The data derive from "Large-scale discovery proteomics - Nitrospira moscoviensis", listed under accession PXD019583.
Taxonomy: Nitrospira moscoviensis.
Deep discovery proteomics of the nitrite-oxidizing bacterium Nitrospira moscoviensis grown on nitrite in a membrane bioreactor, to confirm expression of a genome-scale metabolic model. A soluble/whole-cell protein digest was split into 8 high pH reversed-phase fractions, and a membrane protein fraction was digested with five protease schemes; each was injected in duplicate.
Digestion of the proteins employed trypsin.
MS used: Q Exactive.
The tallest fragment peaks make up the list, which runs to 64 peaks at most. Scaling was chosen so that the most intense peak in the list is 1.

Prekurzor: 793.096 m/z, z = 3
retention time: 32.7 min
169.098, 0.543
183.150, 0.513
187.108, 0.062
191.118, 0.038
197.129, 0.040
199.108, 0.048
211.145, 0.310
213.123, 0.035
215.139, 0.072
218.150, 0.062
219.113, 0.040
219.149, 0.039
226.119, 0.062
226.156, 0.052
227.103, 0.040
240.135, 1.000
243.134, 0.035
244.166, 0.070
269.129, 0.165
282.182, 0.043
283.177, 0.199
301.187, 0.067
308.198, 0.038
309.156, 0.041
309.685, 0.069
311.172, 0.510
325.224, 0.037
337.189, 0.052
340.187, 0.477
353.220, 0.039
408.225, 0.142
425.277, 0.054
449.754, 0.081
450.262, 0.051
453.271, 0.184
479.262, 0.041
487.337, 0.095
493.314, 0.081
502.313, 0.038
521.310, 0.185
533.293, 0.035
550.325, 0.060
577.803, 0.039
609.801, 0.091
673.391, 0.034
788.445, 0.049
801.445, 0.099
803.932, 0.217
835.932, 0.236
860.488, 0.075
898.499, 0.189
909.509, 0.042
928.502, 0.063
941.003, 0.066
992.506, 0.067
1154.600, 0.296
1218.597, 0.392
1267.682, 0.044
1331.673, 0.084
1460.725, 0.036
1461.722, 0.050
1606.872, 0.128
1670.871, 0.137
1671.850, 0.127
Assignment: SVPAAAPIPIELPEGM[+15.9949]WDRIAK (prob. 90%)
Formula: C108H173N27O31S
Share of listed intensity explained: 66%
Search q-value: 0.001
Source protein: DUF2934 domain-containing protein (NITMOv2_3827, A0A0K2GGZ9)
Position in protein: 13-34
Protein's organism: Nitrospira moscoviensis
Measured neutral mass: 2376.266 Da
Residues whose order the peaks leave open: S1-V2, P3-A6, P7-I8, P9-I10, P13-E14, G15-M16, W17-D18, R19-I20, A21-K22
Peak identities: 218.150 [y(2)] | 487.337 [y(4)] | 788.445 [y(6)] | 992.506 [y(8)] | 1218.597 [y(10)] | 609.801 [y(10)++] | 1331.673 [y(11)] | 1460.725 [y(12)] | 1670.871 [y(14)] | 835.932 [y(14)++] | 941.003 [y(16)++] | 187.108 [b(2)] | 928.502 [y(8)-CH4SO] | 1154.600 [y(10)-CH4SO] | 577.803 [y(10)-CH4SO++] | 1267.682 [y(11)-CH4SO] | 1606.872 [y(14)-CH4SO] | 803.932 [y(14)-CH4SO++] | 169.098 [b(2)-H2O] | 337.189 [b(4)-H2O] | 408.225 [b(5)-H2O] | 479.262 [b(6)-H2O] | 240.135 [internal-PAA] | 282.182 [internal-API] | 308.198 [internal-PIP] | 311.172 [internal-PAAA] | 340.187 [internal-PIE] | 353.220 [internal-AAPI] | 453.271 [internal-IPIE] | 521.310 [internal-PAAAPI] | 550.325 [internal-PIPIE] | 1461.722 [y(12) isotope]